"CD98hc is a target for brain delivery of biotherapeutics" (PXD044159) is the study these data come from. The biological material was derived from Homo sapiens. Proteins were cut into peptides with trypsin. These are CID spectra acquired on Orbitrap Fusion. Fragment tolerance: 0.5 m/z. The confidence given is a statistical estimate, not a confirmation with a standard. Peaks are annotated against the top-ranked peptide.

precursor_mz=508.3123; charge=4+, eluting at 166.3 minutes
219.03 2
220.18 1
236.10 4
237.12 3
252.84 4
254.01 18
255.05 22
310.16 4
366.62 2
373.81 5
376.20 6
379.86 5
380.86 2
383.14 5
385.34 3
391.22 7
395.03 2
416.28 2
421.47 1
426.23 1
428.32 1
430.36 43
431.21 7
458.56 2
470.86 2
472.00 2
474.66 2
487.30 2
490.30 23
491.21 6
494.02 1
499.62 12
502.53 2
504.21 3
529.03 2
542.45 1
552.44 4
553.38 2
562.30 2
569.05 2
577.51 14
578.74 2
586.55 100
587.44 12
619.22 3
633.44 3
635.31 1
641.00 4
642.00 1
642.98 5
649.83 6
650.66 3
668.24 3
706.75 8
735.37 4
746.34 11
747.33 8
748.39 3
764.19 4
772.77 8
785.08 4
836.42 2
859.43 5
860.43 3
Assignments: 376.20 y1 +K[TMT6plex] | 504.21 y2 +Q | 619.22 y3 +D | 586.55 y8++ | 642.98 y9++ +L | 562.30 b5 | 746.34 b7 +AL | 859.43 b8 +L | 430.36 b8++ | 649.83 b12++ | 706.75 b13++ +L | 577.51 y8-H2O++ | 860.43 b8 iso1
Proposed peptides:
1) THLPLALLPQTLLDQK[TMT6plex] | 0.99
Modified residues: a TMT 6/10/11-plex tag on K16
Monoisotopic mass: 2029.2139 Da
Mass error: +3.1 ppm
Explained intensity: 48%
Neutral mass: 2029.220 Da
Order not fixed by the main ion series: T1-L5, A6-L7, P9-L12